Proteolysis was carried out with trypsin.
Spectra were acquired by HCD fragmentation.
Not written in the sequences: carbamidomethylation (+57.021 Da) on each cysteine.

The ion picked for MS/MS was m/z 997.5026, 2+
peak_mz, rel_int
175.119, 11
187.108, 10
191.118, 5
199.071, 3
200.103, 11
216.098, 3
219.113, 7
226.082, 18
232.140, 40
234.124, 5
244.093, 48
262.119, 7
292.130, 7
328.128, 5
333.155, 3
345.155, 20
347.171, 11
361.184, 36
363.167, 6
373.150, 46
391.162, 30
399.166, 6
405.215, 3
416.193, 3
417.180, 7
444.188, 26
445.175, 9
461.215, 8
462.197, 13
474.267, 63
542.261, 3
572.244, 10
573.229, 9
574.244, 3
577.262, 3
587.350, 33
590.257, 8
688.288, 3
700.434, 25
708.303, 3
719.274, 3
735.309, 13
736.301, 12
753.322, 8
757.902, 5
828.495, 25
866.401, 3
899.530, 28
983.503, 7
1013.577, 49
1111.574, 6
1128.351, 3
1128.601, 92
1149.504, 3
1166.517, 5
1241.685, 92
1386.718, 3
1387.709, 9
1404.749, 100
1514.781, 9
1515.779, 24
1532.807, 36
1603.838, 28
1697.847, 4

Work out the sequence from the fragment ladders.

The precursor sits at m/z 997.5026 with charge 2+, so the neutral mass is 1992.991 Da.

Starting from water plus a proton (19.018), the y series reads from the C-terminus:
y1 175.119: +156.101 = R
y2 232.140: +57.021 = G
y3 361.184: +129.044 = E
y4 474.267: +113.083 = L/I
y5 587.350: +113.083 = L/I
y6 700.434: +113.084 = L/I
y7 828.495: +128.061 = Q
y8 899.530: +71.035 = A
y9 1013.577: +114.047 = N
y10 1128.601: +115.024 = D
y11 1241.685: +113.084 = L/I
y12 1404.749: +163.064 = Y
y13 1532.807: +128.058 = Q
y14 1603.838: +71.031 = A
Beyond the last y ion, up to the whole peptide (MH+): 390.16 = a gap, not read here

b ladder from the N-terminus, baseline proton = 1.007:
b2 244.093: +243.086 = a gap that fits D + Q, or E + N, or G + W (order open)
b3 391.162: +147.069 = F
b4 462.197: +71.035 = A
b5 590.257: +128.060 = Q
b6 753.322: +163.065 = Y
b7 866.401: +113.079 = L/I
b ion 1166.517: +300.116 = a gap that fits H + Y, or N + W (order open)

That gives [243.086]FAQYLDNAQLLLEGR; these steps do not settle the rest. Read L as L or I.

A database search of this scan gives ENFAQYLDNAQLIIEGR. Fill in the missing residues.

243.086 Da is EN, whose residues add up to 243.086.
Peptide mass: 1992.991 Da (calculated).

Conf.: 99%
Interpreted peaks: 175.119 is y1 | 232.140 is y2 | 361.184 is y3 | 474.267 is y4 | 587.350 is y5 | 700.434 is y6 | 828.495 is y7 | 899.530 is y8 | 1013.577 is y9 | 1128.601 is y10 | 1241.685 is y11 | 1404.749 is y12 | 1532.807 is y13 | 1603.838 is y14 | 244.093 is b2 | 391.162 is b3 | 462.197 is b4 | 590.257 is b5 | 753.322 is b6 | 866.401 is b7 | 1166.517 is b10 | 1111.574 is y10-17 | 1515.779 is y13-17 | 757.902 is y13-18^2 | 226.082 is b2-18 | 373.150 is b3-18 | 444.188 is b4-18 | 445.175 is b4-17 | 572.244 is b5-18 | 573.229 is b5-17 | 735.309 is b6-18 | 736.301 is b6-17 | 216.098 is a2 | 363.167 is a3 | 191.118 is int. FA-28 | 200.103 is int. AQ | 219.113 is int. FA | 234.124 is int. NF-28 | 262.119 is int. NF | 292.130 is int. QY | 333.155 is int. NFA | 347.171 is int. FAQ | 405.215 is int. QYL | 461.215 is int. NFAQ